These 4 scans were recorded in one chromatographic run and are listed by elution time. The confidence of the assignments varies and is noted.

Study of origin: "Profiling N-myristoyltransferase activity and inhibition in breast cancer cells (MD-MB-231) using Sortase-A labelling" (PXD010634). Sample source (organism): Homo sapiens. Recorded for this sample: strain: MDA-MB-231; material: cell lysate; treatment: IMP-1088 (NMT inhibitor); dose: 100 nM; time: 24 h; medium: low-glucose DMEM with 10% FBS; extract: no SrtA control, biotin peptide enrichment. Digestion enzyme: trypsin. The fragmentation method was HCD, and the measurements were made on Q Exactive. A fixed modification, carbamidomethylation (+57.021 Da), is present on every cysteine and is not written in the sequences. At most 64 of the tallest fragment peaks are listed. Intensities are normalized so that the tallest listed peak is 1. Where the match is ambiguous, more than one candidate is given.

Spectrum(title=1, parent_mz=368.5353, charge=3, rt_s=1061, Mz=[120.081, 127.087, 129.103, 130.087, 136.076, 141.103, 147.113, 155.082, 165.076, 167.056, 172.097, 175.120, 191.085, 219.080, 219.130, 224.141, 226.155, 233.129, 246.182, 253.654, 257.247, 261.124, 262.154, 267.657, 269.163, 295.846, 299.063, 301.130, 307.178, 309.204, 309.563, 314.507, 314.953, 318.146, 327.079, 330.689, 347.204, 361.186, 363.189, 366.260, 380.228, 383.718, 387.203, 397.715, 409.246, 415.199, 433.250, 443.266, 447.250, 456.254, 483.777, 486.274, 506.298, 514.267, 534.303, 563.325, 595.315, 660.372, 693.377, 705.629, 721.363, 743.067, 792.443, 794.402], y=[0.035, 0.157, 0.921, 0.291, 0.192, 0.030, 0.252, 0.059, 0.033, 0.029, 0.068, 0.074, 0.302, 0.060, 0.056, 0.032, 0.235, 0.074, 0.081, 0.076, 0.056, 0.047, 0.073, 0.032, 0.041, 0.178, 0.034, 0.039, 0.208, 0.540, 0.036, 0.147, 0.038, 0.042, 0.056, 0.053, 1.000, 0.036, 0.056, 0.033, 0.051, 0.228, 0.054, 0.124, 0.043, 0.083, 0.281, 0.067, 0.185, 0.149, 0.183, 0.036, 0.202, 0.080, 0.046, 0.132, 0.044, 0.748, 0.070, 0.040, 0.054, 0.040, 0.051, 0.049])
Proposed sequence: M(+15.99)APKPGPYVK
How sure: confident
Close rivals: nothing close
From protein: Adenylyl cyclase-associated protein 1 (CAP1, Q01518) | Organism: Homo sapiens
Peak labels:
ion	m/z
y1-H2O	129.10
y1-NH3	130.09
Y immonium	136.08
y1	147.11
b2-CH4SO	155.08
a2	191.09
b2	219.08
y2	246.18
y4 2+	253.65
y8 3+	295.85
int. GPY	318.15
y6 2+	330.69
precursor-CH4SO 3+	347.20
b4-CH4SO	380.23
y3	409.25
int. PGPY	415.20
y8 2+	443.27
y4	506.30
int. PGPYV	514.27
b6-CH4SO	534.30
y5	563.33
y6	660.37

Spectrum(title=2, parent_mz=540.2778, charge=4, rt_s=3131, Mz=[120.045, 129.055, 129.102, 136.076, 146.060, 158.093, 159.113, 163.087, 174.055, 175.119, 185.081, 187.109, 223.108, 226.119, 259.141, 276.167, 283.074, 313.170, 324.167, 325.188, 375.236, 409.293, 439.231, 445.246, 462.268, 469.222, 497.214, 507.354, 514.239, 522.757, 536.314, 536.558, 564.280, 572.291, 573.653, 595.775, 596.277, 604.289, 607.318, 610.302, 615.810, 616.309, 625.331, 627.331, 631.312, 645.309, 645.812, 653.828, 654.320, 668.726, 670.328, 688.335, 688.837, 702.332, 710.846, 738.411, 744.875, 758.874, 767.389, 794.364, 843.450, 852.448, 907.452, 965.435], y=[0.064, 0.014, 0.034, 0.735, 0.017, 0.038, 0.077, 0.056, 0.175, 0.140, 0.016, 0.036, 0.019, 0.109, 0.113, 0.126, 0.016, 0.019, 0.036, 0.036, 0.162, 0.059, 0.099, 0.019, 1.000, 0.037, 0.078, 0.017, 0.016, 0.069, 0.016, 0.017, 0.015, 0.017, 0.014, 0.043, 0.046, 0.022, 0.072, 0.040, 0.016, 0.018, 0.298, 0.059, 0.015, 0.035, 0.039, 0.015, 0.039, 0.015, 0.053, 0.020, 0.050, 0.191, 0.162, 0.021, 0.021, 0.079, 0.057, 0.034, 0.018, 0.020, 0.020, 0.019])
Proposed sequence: W(+3.99)SVHIAM(+15.99)HPQVNIYSVTR
How sure: probable
Close rivals: nothing close
From protein: Fascin (FSCN1, Q16658) | Organism: Homo sapiens
Peak labels:
ion	m/z
Y immonium	136.08
y1-NH3	158.09
int. SV-CO	159.11
a1	163.09
y1	175.12
int. SV	187.11
int. PQ	226.12
y2-NH3	259.14
y2	276.17
y5 2+	313.17
int. SVH	324.17
int. PQV	325.19
y3	375.24
int. PQVN	439.23
y4-NH3	445.25
y4	462.27
int. HIAM(+15.99)	469.22
b4	514.24
b10-NH3 2+	595.78
b10-NH3 2+ iso1	596.28
b10 2+	604.29
y5-H2O	607.32
y5	625.33
b5	627.33
b11-NH3 2+	645.31
b11-NH3 2+ iso1	645.81
b11 2+	653.83
b12-NH3 2+	702.33
b12 2+	710.85
y6	738.41
b13-NH3 2+	758.87
b13 2+	767.39

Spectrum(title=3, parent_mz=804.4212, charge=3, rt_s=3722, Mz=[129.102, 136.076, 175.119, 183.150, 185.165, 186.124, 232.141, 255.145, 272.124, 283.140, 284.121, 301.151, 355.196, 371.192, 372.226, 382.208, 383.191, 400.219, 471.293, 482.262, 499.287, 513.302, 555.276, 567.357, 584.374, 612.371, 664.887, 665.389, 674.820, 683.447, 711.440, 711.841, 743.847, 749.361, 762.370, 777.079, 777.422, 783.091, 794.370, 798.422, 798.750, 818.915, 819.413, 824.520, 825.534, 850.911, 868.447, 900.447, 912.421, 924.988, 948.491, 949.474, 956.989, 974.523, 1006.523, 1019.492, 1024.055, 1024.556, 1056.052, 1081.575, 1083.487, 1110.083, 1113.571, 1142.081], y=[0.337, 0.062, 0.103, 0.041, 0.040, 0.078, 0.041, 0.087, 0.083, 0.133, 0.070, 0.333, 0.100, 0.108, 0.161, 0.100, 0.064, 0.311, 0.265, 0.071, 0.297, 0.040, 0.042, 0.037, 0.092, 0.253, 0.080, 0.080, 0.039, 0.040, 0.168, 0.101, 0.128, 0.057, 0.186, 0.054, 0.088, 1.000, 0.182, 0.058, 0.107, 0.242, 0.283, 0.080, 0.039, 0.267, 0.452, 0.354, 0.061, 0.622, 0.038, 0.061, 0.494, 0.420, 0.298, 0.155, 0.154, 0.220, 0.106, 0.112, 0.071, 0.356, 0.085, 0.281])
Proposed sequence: KGDVVIVLTGW(+3.99)RPGSGFTNTM(+15.99)R
How sure: likely
Close rivals: nothing close
Peak labels:
ion	m/z
y1	175.12
b2	186.12
int. GDV	272.12
b3-H2O	283.14
b3-NH3	284.12
b3	301.15
int. GDVV	371.19
a4	372.23
b4-H2O	382.21
b4-NH3	383.19
b4	400.22
a5	471.29
b5-NH3	482.26
b5	499.29
a6	584.37
b6	612.37
b12 2+	664.89
b12 2+ iso1	665.39
a7	683.45
b7	711.44
y13 2+	743.85
y14-CH4SO 2+	762.37
precursor-CH4SO 3+	783.09
y14 2+	794.37
precursor-H2O 3+	798.42
precursor-NH3 3+	798.75
y15-CH4SO 2+	818.92
y15-CH4SO 2+ iso1	819.41
b8	824.52
y15 2+	850.91
y16-CH4SO 2+	868.45
y16 2+	900.45
y17-CH4SO 2+	924.99
y17 2+	956.99
y18-CH4SO 2+	974.52
y18 2+	1006.52
y10-CH4SO	1019.49
y19-CH4SO 2+	1024.06
y19-CH4SO 2+ iso1	1024.56
y19 2+	1056.05
y20-CH4SO 2+	1081.58
y10	1083.49
y21-CH4SO 2+	1110.08
y20 2+	1113.57
y21 2+	1142.08

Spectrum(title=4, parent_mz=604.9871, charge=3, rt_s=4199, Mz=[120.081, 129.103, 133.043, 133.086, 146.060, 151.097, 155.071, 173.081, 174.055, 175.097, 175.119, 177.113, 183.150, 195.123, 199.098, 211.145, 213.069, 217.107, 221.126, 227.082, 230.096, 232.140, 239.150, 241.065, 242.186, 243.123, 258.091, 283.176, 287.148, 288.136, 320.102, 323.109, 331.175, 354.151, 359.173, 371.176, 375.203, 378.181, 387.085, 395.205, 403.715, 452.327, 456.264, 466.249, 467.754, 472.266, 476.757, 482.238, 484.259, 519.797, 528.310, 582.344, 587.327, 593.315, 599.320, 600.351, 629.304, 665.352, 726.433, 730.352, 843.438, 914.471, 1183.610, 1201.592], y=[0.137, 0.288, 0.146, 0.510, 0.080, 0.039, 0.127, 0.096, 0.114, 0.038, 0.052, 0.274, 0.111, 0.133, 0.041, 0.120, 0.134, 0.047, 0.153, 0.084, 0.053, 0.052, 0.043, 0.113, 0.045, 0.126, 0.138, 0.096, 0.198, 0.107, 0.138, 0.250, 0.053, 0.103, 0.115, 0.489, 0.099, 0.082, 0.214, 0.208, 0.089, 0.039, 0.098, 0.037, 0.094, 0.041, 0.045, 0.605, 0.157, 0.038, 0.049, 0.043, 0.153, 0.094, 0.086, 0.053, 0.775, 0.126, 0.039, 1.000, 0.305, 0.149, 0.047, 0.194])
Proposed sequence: CPLLKPW(+3.99)ALTFSYGR
How sure: likely
Close rivals: nothing close
Peak labels:
ion	m/z
F immonium	120.08
a1	133.04
y1	175.12
int. PL-CO	183.15
int. PL	211.15
a2	230.10
y2	232.14
int. LK	242.19
b2	258.09
int. PW(+3.99)	288.14
int. PW(+3.99)A	359.17
b3	371.18
int. W(+3.99)AL	375.20
y3-NH3	378.18
y3	395.21
int. PLLK	452.33
a4	456.26
b4-H2O	466.25
b8-H2O 2+	476.76
y4	482.24
b4	484.26
y5	629.30
y11 2+	665.35
y6	730.35
y7	843.44
y8	914.47
y10	1201.59